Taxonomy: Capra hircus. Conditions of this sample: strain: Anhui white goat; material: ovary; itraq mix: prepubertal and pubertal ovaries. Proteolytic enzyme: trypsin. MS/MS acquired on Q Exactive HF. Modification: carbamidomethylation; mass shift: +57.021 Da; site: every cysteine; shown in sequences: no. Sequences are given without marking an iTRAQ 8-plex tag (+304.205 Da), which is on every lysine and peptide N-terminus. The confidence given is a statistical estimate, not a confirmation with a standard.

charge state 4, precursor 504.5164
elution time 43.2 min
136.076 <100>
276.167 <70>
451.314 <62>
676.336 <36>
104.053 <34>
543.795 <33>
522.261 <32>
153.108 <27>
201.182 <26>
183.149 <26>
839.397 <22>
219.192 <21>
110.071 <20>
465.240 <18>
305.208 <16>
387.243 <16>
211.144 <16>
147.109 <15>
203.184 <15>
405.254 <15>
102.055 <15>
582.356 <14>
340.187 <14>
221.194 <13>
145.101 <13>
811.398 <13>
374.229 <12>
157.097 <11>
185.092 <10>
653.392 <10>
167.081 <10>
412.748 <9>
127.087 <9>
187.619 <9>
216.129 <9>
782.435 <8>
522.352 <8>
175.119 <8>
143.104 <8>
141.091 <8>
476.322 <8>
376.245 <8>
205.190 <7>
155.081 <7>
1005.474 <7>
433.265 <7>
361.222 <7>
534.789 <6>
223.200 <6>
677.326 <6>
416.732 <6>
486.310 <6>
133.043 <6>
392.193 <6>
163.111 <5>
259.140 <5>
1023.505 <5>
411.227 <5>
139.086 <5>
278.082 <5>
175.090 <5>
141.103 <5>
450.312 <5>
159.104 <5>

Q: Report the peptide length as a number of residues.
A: 13 residues.

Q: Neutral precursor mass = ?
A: Mass (neutral) 2014.036 Da, computed as (m/z − 1.00728) × 4.

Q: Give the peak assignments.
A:
451.314 y1 +K
582.356 y2 +M
653.392 y3 +A
782.435 y4 +E
465.240 b1 +C
522.261 b2 +G
676.336 b4 +PG
839.397 b5 +Y
1005.474 b7-H2O
811.398 a5
340.187 PLE internal
102.055 E immonium
104.053 M immonium
133.043 C(cam) immonium
136.076 Y immonium
305.208 tag ion

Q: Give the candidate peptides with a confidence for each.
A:
#1 CGPGYPSPLEAMK (very high)

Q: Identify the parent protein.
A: Methanethiol oxidase (A0A8C2QRU5), residues 102 to 114 (not unique: other genes encoding it, 4).

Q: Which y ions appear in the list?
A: y1, y2, y3 and y4.

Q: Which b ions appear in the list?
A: b1, b2, b4 and b5.

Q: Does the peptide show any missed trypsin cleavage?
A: The peptide contains none.